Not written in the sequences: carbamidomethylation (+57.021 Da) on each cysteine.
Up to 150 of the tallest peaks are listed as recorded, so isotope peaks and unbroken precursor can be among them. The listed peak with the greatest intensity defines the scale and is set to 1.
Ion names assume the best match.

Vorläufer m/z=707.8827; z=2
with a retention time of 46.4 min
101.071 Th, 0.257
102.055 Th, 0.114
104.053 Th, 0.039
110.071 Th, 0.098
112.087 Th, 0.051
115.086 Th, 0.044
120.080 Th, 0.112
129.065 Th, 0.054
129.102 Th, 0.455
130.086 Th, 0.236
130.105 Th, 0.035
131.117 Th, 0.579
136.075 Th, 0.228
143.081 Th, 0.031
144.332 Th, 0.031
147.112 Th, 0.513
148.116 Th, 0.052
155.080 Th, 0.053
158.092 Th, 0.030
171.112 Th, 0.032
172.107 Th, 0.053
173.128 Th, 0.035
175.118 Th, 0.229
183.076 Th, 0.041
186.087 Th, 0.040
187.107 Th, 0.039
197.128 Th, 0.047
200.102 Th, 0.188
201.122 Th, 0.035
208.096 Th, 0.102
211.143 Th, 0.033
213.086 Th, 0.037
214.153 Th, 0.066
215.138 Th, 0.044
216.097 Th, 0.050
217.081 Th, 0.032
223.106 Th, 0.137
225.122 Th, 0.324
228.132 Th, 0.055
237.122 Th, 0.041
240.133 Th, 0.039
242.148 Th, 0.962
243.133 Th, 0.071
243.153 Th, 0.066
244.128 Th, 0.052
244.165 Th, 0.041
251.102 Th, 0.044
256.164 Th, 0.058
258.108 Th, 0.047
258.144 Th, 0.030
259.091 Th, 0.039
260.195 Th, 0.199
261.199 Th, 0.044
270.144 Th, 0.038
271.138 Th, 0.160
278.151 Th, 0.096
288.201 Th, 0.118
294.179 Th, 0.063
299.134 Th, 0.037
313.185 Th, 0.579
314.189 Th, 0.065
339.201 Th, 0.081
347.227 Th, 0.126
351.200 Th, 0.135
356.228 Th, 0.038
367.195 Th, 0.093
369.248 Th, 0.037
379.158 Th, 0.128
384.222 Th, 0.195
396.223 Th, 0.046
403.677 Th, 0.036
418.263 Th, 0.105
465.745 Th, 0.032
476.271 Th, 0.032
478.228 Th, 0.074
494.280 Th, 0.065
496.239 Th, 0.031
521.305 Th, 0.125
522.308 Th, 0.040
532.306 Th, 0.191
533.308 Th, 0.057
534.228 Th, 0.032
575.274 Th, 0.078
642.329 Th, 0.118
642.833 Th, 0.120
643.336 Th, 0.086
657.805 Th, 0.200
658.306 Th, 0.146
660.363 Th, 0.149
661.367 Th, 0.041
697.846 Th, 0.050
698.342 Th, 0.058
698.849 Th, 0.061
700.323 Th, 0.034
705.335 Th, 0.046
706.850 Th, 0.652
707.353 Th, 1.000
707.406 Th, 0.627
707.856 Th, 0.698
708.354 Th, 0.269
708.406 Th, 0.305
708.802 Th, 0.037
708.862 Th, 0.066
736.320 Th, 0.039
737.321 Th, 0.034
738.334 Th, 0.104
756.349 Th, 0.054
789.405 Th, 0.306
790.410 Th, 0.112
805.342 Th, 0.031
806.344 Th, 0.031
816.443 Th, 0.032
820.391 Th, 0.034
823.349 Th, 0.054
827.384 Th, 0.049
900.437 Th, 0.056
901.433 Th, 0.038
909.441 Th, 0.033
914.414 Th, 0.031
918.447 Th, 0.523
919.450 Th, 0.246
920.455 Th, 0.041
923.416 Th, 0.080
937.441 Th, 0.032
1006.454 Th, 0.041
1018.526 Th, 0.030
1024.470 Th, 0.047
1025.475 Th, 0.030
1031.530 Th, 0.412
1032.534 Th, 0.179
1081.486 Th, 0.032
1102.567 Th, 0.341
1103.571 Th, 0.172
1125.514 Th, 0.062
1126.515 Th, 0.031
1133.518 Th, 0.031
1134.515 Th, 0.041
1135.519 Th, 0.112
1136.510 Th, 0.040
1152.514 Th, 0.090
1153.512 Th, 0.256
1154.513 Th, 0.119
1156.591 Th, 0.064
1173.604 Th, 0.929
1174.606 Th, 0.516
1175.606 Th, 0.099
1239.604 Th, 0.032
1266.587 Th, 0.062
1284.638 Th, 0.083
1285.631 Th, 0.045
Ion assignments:
147.112 y1+
260.195 y2+
347.227 y3+
418.263 y4+
532.306 y5+
660.363 y6+
789.405 y7+
918.447 y8+
1031.530 y9+
1102.567 y10+
1173.604 y11+
242.148 b2+
313.185 b3+
384.222 b4+
129.102 y1-H2O+
130.086 y1-NH3+
900.437 y8-H2O+
1284.638 y12-NH3+
642.329 y12-H2O++
225.122 b2-NH3+
367.195 b4-NH3+
214.153 a2+
356.228 a4+
115.086 internal AA-CO
143.081 internal AA
158.092 internal NA-CO
172.107 internal QA-CO
173.128 internal SL-CO
186.087 internal NA
200.102 internal QA
201.122 internal SL
215.138 internal LE-CO
243.133 internal LE
256.164 internal AAL
258.108 internal EQ
259.091 internal EE
271.138 internal QAA
101.071 imm Q
102.055 imm E
130.105 y1-H2O+ isotope
148.116 y1+ isotope
243.153 b2+ isotope
261.199 y2+ isotope
314.189 b3+ isotope
533.308 y5+ isotope
642.833 y12-H2O++ isotope
643.336 y12-H2O++ 2nd isotope
661.367 y6+ isotope
790.410 y7+ isotope
901.433 y8-H2O+ isotope
919.450 y8+ isotope
920.455 y8+ 2nd isotope
1032.534 y9+ isotope
1103.571 y10+ isotope
1174.606 y11+ isotope
1175.606 y11+ 2nd isotope
1285.631 y12-NH3+ isotope
Top candidate: IQAALEEQNASLK
ID confidence: high
Lower-ranked matches: -
Chemical formula: C60H103N17O22 | Mass error: +3.2 ppm | Bonds covered: 11 of 12 | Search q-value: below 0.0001 | Source protein: Uveal autoantigen with coiled-coil domains and ankyrin repeats (UACA, A0A671TN14)
Probably mixed in: RDYETASLSEIK (2+), giving y4+ 476.271, b6+ 736.320, b7+ 823.349, b10+ 1152.514

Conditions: Species sampled: Sparus aurata. Peptides were produced with trypsin as the protease. Recorded on Q Exactive.